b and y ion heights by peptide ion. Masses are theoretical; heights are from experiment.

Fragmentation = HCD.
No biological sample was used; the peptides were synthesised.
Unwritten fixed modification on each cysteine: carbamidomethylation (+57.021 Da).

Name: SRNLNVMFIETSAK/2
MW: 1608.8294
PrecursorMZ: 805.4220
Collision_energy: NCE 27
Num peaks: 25
147.1128 679 y_1
218.1499 549 y_2
305.1819 649 y_3
406.2296 989 y_4
471.2674 100 b_4
481.7475 340 b_8^2
535.2722 729 y_5
538.2895 330 b_9^2
585.3104 170 b_5
602.8108 290 b_10^2
648.3563 250 y_6
653.3347 120 b_11^2
684.3787 450 b_6
795.4247 390 y_7
815.4193 649 b_7
926.4652 320 y_8
962.4877 879 b_8
1025.5336 130 y_9
1075.5717 919 b_9
1139.5765 170 y_10
1204.6143 999 b_10
1305.6620 260 b_11
1366.7035 160 y_12
1392.6940 400 b_12
1463.7311 789 b_13

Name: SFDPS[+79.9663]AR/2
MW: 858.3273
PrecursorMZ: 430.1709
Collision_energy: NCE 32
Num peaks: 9
175.1190 679 y_1
235.1077 999 b_2
246.1561 440 y_2
255.6072 410 y_4^2
313.1207 50 y_5^2
350.1347 240 b_3
413.1544 150 y_3
510.2072 440 y_4
625.2341 190 y_5

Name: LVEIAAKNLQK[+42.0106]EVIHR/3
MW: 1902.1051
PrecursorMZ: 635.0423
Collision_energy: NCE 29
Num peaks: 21
175.1190 90 y_1
213.1598 330 b_2
312.1779 70 y_2
342.2024 230 b_3
425.2619 80 y_3
524.3303 50 y_4
589.8356 20 y_9^2
597.3607 70 b_6
653.3729 70 y_5
653.8831 100 y_10^2
689.4017 210 y_11^2
690.3983 20 b_12^2
724.9202 519 y_12^2
781.4623 360 y_13^2
823.4785 110 y_6
845.9836 999 y_14^2
895.5178 120 y_15^2
951.5370 40 y_7
1064.6211 40 y_8
1178.6641 80 y_9
1306.7590 20 y_10

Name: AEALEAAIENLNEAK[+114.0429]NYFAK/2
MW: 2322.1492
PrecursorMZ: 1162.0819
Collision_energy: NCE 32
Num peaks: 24
147.1128 70 y_1
201.0870 420 b_2
218.1499 170 y_2
272.1241 999 b_3
365.2183 180 y_3
385.2082 410 b_4
514.2507 240 b_5
528.2817 200 y_4
585.2878 430 b_6
642.3246 350 y_5
656.3250 589 b_7
769.4091 100 b_8
884.4625 260 y_6
898.4517 70 b_9
955.4996 250 y_7
1084.5422 130 y_8
1125.5786 70 b_11
1198.5851 450 y_9
1311.6692 190 y_10
1425.7122 360 y_11
1554.7546 509 y_12
1667.8387 250 y_13
1738.8759 190 y_14
1809.9130 100 y_15

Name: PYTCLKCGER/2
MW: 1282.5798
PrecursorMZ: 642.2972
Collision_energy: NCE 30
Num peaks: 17
175.1190 180 y_1
261.1234 380 b_2
361.1830 130 y_3
362.1711 190 b_3
461.7153 100 y_7^2
512.2391 659 y_8^2
521.2137 300 y_4
522.2017 60 b_4
593.7708 629 y_9^2
635.2858 60 b_5
649.3086 330 y_5
762.3927 280 y_6
763.3807 50 b_6
922.4233 500 y_7
923.4114 120 b_7
1023.4710 999 y_8
1186.5343 200 y_9

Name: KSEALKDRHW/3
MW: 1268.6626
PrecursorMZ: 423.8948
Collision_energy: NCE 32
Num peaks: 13
205.0972 250 y_1
342.1561 280 y_2
371.1932 170 y_5^2
416.2140 80 b_4
427.7352 180 y_6^2
463.2538 300 y_7^2
498.2572 310 y_3
527.7751 190 y_8^2
571.2911 999 y_9^2
613.2841 769 y_4
741.3791 809 y_5
854.4631 260 y_6
925.5002 310 y_7

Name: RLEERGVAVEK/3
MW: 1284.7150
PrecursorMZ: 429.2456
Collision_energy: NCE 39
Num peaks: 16
147.1128 258 y_1
270.1924 41 b_2
276.1554 51 y_2
342.6930 103 b_5^2
371.2037 113 b_6^2
375.2238 10 y_3
399.2350 144 b_3
420.7379 319 b_7^2
446.2609 31 y_4
456.2565 999 b_8^2
505.7907 237 b_9^2
528.2776 82 b_4
570.3120 134 b_10^2
741.4002 31 b_6
840.4686 41 b_7
911.5057 62 b_8